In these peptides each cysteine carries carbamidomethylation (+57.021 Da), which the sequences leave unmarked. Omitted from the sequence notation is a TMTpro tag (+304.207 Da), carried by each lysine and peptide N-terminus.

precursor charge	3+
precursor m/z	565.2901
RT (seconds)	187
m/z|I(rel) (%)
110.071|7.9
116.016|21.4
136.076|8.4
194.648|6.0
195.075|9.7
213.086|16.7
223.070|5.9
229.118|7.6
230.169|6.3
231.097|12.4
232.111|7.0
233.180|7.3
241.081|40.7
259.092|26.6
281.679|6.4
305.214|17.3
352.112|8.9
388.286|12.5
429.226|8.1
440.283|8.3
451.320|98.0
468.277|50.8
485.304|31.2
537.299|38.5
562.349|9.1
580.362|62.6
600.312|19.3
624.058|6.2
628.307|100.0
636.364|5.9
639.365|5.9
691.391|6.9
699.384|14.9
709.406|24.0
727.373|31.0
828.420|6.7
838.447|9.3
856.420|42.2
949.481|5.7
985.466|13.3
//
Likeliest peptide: YCVEEEEK (0.99)
Calculated mass: 1692.8526 Da | Intensity explained: 75% | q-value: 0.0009 | From protein: General transcription factor II-I (GTF2I, P78347) | Residues: 79-86 | Taxon: Homo sapiens | Order taken from the database: none
Explained peaks: b_2+ (628.307) | y_1+ (451.320) | y_2+ (580.362) | b_1+ (468.277) | b_4+ (856.420) | internal EE-H2O (241.081) | b_3+ (727.373) | internal EE (259.092) | y_3+ (709.406) | a_2+ (600.312) | whole tag (305.214) | a_3+ (699.384) | b_5+ (985.466) | internal EE-CO (231.097) | y_4+ (838.447) | y_2-H2O+ (562.349) | imm. Y (136.076) | a_1+ (440.283) | internal VE (229.118) | y_3-H2O+ (691.391) | a_4+ (828.420) | y_2-H2O++ (281.679) | y_5-H2O+ (949.481)

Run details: The sample comes from Homo sapiens. Experimental condition: run type: fraction series; material: spinal cord tissue; extract: high-pH reversed-phase peptide fraction; fraction: 43. Enzyme: trypsin. MS2 spectra: HCD, acquired on Orbitrap Astral.